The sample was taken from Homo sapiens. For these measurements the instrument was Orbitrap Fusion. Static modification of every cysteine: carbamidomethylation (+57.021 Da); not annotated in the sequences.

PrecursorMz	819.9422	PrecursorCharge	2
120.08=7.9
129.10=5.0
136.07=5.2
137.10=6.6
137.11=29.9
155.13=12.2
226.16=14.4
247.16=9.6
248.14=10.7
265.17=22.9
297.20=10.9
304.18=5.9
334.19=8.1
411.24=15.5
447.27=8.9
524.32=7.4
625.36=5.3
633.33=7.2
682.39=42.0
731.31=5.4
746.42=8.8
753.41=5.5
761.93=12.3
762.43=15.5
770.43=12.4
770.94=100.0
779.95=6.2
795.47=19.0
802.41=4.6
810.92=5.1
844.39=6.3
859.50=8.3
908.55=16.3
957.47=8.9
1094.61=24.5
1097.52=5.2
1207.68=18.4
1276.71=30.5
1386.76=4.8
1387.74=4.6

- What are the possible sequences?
  K(+8.01)QS(+79.97)LGELIGTLNAAK(+8.01)
Assignment confidence: secure
Alternatives: none in contention

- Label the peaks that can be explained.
  y1-H2O = 137.11, y1 = 155.13, y2 = 226.16, b2-H2O = 247.16, b2-NH3 = 248.14, b2 = 265.17, y3 = 297.20, b3-H3PO4 = 334.19, y4 = 411.24, b4-H3PO4 = 447.27, y5 = 524.32, y6 = 625.36, b6-H3PO4 = 633.33, y7 = 682.39, b6 = 731.31, b7-H3PO4 = 746.42, precursor-H3PO4^2 = 770.94, y8 = 795.47, precursor-H2O^2 = 810.92, b7 = 844.39, b8-H3PO4 = 859.50, y9 = 908.55, b8 = 957.47, y11 = 1094.61, b10-H2O = 1097.52, y12 = 1207.68, y13-H3PO4 = 1276.71, b14-H3PO4 = 1386.76, b14-H3PO4 isotope = 1387.74

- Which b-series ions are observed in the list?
  b2, b6, b7 and b8.

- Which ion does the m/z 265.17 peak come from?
  Peak at m/z 265.17, assigned b2: the first 2 residues (KQ), charge 1+.